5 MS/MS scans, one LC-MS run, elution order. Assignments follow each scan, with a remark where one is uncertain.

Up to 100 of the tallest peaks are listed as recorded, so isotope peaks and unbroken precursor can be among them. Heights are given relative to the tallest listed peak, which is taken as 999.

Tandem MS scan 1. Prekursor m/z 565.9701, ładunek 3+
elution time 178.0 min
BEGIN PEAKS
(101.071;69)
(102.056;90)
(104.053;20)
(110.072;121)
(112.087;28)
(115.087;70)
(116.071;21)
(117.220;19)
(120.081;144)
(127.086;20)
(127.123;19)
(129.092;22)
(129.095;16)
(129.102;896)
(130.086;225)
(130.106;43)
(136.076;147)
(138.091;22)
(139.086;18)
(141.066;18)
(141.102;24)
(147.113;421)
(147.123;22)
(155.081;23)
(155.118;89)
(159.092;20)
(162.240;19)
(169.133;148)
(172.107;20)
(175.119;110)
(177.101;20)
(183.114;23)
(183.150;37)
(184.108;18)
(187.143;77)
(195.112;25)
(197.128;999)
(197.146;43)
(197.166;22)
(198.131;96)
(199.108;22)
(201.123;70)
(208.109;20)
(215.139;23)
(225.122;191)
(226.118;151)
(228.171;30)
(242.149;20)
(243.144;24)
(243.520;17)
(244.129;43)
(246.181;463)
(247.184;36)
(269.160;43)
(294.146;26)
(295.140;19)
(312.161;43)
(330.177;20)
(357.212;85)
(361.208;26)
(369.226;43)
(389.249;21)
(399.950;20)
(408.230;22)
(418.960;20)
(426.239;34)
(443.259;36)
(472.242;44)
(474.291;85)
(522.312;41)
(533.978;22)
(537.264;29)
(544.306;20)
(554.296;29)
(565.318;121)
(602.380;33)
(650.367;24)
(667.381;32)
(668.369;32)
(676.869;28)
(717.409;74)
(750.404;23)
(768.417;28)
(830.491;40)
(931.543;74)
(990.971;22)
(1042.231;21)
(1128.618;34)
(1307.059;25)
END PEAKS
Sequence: [Acetyl]-S[Phospho]LSNKLTLDKLDVK
P(correct): 75%
Other contenders: [Acetyl]-SLS[Phospho]NKLTLDKLDVK - 25%
Assignments for the leading candidate:
* 129.10 = y1-H2O
* 246.18 = y2
* 147.11 = y1
* 130.09 = y1-NH3
* 225.12 = b2-H3PO4
* 357.21 = internal LDK
* 474.29 = y4
* 717.41 = y6
* 931.54 = y8
* 472.24 = internal DKLD
* 130.11 = y1-H2O 13C
* 830.49 = y7
* 247.18 = y2 13C
* 443.26 = internal LSNK
* 602.38 = y5
* 667.38 = b6-H3PO4
* 228.17 = y2-H2O
* 554.30 = b5-H3PO4
* 676.87 = b12-H3PO4++
* 768.42 = b7-H3PO4
* 361.21 = y3
* 330.18 = internal SNK

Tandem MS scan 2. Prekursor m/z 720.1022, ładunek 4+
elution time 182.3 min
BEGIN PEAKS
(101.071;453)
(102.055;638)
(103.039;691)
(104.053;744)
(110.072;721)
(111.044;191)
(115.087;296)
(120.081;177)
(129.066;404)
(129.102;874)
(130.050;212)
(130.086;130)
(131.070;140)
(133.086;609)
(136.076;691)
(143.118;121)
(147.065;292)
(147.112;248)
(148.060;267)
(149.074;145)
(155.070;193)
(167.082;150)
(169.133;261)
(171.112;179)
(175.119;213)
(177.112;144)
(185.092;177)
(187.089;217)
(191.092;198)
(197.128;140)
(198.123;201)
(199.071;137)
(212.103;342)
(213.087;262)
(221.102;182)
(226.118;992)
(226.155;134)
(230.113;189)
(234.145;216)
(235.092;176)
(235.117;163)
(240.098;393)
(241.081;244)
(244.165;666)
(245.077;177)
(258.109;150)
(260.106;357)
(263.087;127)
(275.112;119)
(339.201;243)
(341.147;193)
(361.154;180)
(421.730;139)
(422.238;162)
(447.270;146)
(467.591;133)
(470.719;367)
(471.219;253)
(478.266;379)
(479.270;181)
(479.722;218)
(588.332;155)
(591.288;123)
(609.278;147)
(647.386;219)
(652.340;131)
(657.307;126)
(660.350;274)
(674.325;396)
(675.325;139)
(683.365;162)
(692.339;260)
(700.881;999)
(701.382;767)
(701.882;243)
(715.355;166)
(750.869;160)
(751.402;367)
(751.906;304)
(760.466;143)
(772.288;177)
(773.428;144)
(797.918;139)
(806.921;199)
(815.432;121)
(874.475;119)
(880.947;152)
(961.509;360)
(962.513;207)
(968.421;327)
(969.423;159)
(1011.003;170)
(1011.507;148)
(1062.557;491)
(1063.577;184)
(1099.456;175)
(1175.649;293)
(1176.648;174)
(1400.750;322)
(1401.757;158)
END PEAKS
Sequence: EQTLHT[Phospho]PVMMQTPQLTSTIMREPK
P(correct): 70%
Other contenders: EQT[Phospho]LHTPVMMQTPQLTSTIMREPK - 30%
Assignments for the leading candidate:
* 700.88 = y12++
* 129.10 = y1-H2O
* 701.38 = y12++ 13C
* 104.05 = imm. M
* 110.07 = imm. H
* 244.17 = y2
* 102.06 = a1
* 1062.56 = y9
* 101.07 = imm. Q
* 240.10 = b2-H2O
* 751.40 = y13++
* 961.51 = y8
* 968.42 = b8-H2O
* 1400.75 = y12
* 751.91 = y13++ 13C
* 1175.65 = y10
* 660.35 = y5
* 692.34 = b6-H3PO4
* 147.11 = y1
* 241.08 = b2-NH3
* 339.20 = internal PQL
* 701.88 = y12++ 13C2
* 962.51 = y8 13C
* 806.92 = y14-NH3++
* 341.15 = b3-H2O
* 230.11 = a2
* 361.15 = internal MQT
* 772.29 = b6-H2O
* 1099.46 = b9-H2O
* 1176.65 = y10 13C
* 969.42 = b8-H2O 13C
* 1401.76 = y12 13C
* 588.33 = y10++
* 880.95 = y15++
* 258.11 = b2
* 773.43 = y6
* 226.16 = y2-H2O
* 467.59 = y12+++
* 130.09 = y1-NH3
* 591.29 = b5-H2O
* 815.43 = y14++
* 874.48 = y7

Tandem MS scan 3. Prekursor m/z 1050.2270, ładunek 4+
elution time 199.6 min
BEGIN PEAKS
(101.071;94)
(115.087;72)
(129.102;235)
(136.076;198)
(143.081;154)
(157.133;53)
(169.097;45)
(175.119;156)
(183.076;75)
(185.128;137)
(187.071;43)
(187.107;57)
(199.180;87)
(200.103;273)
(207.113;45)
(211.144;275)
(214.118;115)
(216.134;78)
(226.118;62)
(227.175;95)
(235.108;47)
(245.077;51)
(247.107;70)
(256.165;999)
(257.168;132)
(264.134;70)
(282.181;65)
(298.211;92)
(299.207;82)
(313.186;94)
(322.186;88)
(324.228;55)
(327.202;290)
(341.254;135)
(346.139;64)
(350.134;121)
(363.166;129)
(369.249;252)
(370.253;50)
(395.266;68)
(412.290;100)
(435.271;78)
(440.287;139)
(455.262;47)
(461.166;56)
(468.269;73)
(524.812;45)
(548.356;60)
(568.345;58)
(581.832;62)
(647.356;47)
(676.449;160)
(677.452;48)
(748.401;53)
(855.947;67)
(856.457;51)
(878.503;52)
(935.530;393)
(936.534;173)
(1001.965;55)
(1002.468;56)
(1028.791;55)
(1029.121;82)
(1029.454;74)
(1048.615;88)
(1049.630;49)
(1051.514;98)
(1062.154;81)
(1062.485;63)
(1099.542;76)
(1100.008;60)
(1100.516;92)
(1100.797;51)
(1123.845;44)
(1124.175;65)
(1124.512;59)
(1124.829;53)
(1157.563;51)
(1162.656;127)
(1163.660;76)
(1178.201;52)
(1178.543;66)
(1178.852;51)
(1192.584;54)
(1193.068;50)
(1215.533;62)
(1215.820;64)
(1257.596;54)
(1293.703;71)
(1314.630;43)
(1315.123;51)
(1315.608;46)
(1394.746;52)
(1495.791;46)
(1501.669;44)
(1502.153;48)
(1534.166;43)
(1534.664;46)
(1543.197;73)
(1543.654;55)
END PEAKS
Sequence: AALLAQYADVT[Phospho]DEEDEADEKDDSGATTMNIGSDKLLFR
P(correct): 65%
Other contenders: AALLAQY[Phospho]ADVTDEEDEADEKDDSGATTMNIGSDKLLFR - 30%
Assignments for the leading candidate:
* 256.17 = b3
* 935.53 = y8
* 200.10 = internal AQ
* 369.25 = b4
* 136.08 = imm. Y
* 936.53 = y8 13C
* 676.45 = y5
* 175.12 = y1
* 143.08 = b2
* 440.29 = b5
* 185.13 = internal AL
* 341.25 = a4
* 257.17 = b3 13C
* 363.17 = internal AQY
* 1162.66 = y10
* 350.13 = internal YAD
* 412.29 = a5
* 227.18 = internal LL
* 101.07 = imm. Q
* 313.19 = internal LAQ
* 298.21 = internal ALL
* 322.19 = y2
* 1048.62 = y9
* 199.18 = internal LL-CO
* 435.27 = y3
* 1163.66 = y10 13C
* 1099.54 = y20++
* 468.27 = y8++
* 115.09 = a2
* 1293.70 = y11
* 855.95 = y16++
* 581.83 = y10++
* 548.36 = y4
* 568.35 = b6
* 1192.58 = y22++
* 748.40 = y13++
* 157.13 = internal AL-CO
* 1394.75 = y12
* 878.50 = y7
* 856.46 = y16++ 13C
* 245.08 = internal DE
* 370.25 = b4 13C
* 677.45 = y5 13C
* 647.36 = y11++
* 235.11 = internal YA
* 1495.79 = y13
* 524.81 = y9++
* 207.11 = internal YA-CO
* 187.07 = internal AD

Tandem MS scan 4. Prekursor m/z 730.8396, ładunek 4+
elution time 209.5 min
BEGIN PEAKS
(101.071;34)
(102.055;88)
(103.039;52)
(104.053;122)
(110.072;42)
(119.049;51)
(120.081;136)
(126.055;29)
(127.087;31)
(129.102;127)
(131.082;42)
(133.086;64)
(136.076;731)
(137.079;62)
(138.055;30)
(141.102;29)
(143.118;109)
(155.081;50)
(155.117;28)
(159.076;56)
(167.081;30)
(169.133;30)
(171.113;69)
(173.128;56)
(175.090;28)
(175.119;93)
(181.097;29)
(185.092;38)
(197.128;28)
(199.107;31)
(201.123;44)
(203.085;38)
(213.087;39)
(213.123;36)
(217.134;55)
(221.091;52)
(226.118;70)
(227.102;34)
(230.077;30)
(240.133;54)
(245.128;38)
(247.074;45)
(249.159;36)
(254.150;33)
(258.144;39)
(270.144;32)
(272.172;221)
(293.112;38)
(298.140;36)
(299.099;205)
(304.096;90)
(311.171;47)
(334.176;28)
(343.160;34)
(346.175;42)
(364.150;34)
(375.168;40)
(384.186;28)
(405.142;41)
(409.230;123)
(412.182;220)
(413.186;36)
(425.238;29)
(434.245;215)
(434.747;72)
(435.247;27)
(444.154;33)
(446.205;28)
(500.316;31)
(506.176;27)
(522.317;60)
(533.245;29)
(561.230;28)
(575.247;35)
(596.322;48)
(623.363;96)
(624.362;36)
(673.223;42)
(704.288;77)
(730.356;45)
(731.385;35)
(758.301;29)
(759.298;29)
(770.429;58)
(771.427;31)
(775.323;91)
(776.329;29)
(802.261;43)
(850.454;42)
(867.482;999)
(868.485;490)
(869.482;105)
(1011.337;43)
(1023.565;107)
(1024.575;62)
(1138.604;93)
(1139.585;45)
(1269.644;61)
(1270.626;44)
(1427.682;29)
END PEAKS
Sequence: NDS[Phospho]IYEASSLYGISAMDGVPFTLHPR
P(correct): 99%
Other contenders: none close
Theoretical neutral mass: 2919.3150 Da; Explained intensity: 80%; Order not fixed by the main ion series: N1-D2, S3-Y5, A7-A15, G18-V19
Assignments:
* 867.48 = y7
* 136.08 = imm. Y
* 868.49 = y7 13C
* 272.17 = y2
* 412.18 = b4-H3PO4
* 434.25 = y7++
* 299.10 = b3-H3PO4
* 120.08 = imm. F
* 409.23 = y3
* 104.05 = imm. M
* 143.12 = internal GI-CO
* 1023.57 = y9
* 869.48 = y7 13C2
* 623.36 = y5
* 1138.60 = y10
* 175.12 = y1
* 775.32 = b7-H3PO4
* 304.10 = internal MDG
* 102.06 = imm. E
* 704.29 = b6-H3PO4
* 434.75 = y7++ 13C
* 171.11 = internal GI
* 1024.58 = y9 13C
* 137.08 = imm. Y 13C
* 1269.64 = y11
* 522.32 = y4
* 770.43 = y6
* 159.08 = internal AS
* 173.13 = internal SL-CO
* 217.13 = internal PF-CO
* 240.13 = internal GIS-H2O
* 221.09 = internal YG
* 596.32 = internal PFTLH
* 247.07 = internal MD
* 201.12 = internal SL
* 802.26 = b6
* 850.45 = y7-NH3
* 673.22 = b5
* 110.07 = imm. H
* 346.18 = internal PFT
* 131.08 = internal AS-CO
* 405.14 = internal SAMD
* 258.14 = internal GIS
* 245.13 = internal PF
* 203.09 = internal AM
* 293.11 = internal YE
* 413.19 = b4-H3PO4 13C
* 624.36 = y5 13C
* 575.25 = b5-H3PO4
* 364.15 = internal YEA
* 444.15 = internal S[Phospho]IY
* 254.15 = internal GVP
* 771.43 = y6 13C
* 169.13 = internal VP-CO
* 230.08 = b2
* 776.33 = b7-H3PO4 13C
* 425.24 = y7-H2O++
* 175.09 = internal AM-CO
* 334.18 = internal LYG
* 197.13 = internal VP
* 435.25 = y7++ 13C2

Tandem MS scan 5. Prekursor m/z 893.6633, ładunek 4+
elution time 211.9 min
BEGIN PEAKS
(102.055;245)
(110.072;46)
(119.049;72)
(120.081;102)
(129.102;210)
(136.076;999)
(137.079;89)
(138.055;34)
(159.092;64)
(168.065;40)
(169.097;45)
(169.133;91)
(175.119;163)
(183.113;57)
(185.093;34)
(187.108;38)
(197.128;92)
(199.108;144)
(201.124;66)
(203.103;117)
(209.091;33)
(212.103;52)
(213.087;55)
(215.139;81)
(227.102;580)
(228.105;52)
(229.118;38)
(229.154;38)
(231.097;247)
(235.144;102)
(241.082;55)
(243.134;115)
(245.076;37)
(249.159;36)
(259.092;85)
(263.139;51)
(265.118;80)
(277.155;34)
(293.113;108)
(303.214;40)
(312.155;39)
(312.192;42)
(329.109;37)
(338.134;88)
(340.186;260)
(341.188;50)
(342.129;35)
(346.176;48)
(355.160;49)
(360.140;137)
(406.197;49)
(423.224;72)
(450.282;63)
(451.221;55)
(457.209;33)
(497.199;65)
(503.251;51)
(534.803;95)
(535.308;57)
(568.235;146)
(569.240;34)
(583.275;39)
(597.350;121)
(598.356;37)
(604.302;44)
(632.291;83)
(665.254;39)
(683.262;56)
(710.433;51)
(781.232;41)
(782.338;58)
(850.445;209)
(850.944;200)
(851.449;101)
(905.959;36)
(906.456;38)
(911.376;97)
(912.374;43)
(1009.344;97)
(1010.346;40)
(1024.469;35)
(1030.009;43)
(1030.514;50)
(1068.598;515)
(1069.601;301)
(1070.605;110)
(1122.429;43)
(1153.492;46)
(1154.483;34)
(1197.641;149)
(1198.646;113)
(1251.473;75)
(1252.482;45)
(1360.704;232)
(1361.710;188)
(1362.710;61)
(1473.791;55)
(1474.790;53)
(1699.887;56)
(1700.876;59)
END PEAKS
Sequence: GSDS[Phospho]PAADVEIEYVTEEPEIYEPNFIFFKR
P(correct): 90%
Other contenders: GS[Phospho]DSPAADVEIEYVTEEPEIYEPNFIFFKR - 10%
Theoretical neutral mass: 3570.6120 Da; Explained intensity: 86%; Order not fixed by the main ion series: G1-D8, V9-E10, Y13-V14, T15-E17, P18-E19, P23-F25
Assignments for the leading candidate:
* 136.08 = imm. Y
* 227.10 = internal EP
* 1068.60 = y8
* 1069.60 = y8 13C
* 340.19 = internal PEI
* 231.10 = internal TE
* 102.06 = imm. E
* 1360.70 = y10
* 850.45 = y13++
* 850.94 = y13++ 13C
* 1361.71 = y10 13C
* 175.12 = y1
* 1197.64 = y9
* 568.24 = b7-H3PO4
* 199.11 = internal EP-CO
* 360.14 = internal TEE
* 597.35 = y4
* 203.10 = internal TE-CO
* 243.13 = internal EI
* 1198.65 = y9 13C
* 1070.61 = y8 13C2
* 293.11 = internal EY
* 120.08 = imm. F
* 235.14 = internal YV-CO
* 851.45 = y13++ 13C2
* 1009.34 = b10
* 911.38 = b10-H3PO4
* 534.80 = y8++
* 137.08 = imm. Y 13C
* 259.09 = internal EE
* 632.29 = internal PEIYE
* 215.14 = internal EI-CO
* 265.12 = internal EY-CO
* 1251.47 = b12
* 201.12 = internal VT
* 497.20 = b6-H3PO4
* 450.28 = y3
* 1362.71 = y10 13C2
* 782.34 = b9-H3PO4
* 183.11 = internal VT-H2O
* 535.31 = y8++ 13C
* 683.26 = b8-H3PO4
* 1699.89 = y13
* 1473.79 = y11
* 241.08 = internal EE-H2O
* 213.09 = internal TE-H2O
* 1474.79 = y11 13C
* 228.11 = internal EP 13C
* 212.10 = internal PN
* 263.14 = internal YV
* 710.43 = y5
* 503.25 = internal PEIY
* 1030.51 = y16++ 13C
* 341.19 = internal PEI 13C
* 355.16 = internal PAAD
* 406.20 = internal IEY
* 1153.49 = b12-H3PO4
* 1252.48 = b12 13C
* 169.10 = internal PA
* 1030.01 = y16++
* 912.37 = b10-H3PO4 13C
* 1122.43 = b11
* 781.23 = b8
* 303.21 = y2
* 1010.35 = b10 13C
* 583.28 = internal PAADVE
* 906.46 = y14-H2O++ 13C
* 229.12 = internal VE
* 329.11 = b4-H3PO4
* 598.36 = y4 13C
* 249.16 = internal IY-CO
* 905.96 = y14-H2O++
* 342.13 = internal TEE-H2O
* 1024.47 = b11-H3PO4
* 569.24 = b7-H3PO4 13C
* 277.16 = internal IY
* 209.09 = internal EP-H2O

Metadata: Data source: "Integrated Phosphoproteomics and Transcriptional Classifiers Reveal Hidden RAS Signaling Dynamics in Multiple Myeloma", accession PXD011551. The sample originates from Homo sapiens. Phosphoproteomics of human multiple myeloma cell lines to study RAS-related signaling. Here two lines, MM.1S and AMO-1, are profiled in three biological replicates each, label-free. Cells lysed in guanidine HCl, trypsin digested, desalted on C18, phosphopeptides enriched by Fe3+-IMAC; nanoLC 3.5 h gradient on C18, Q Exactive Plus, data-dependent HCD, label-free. Sample conditions: health: multiple myeloma; strain: AMO-1; extract: phosphopeptide enrichment (Fe3+-IMAC). Digested with trypsin. MS/MS on Q Exactive Plus, fragmentation by HCD.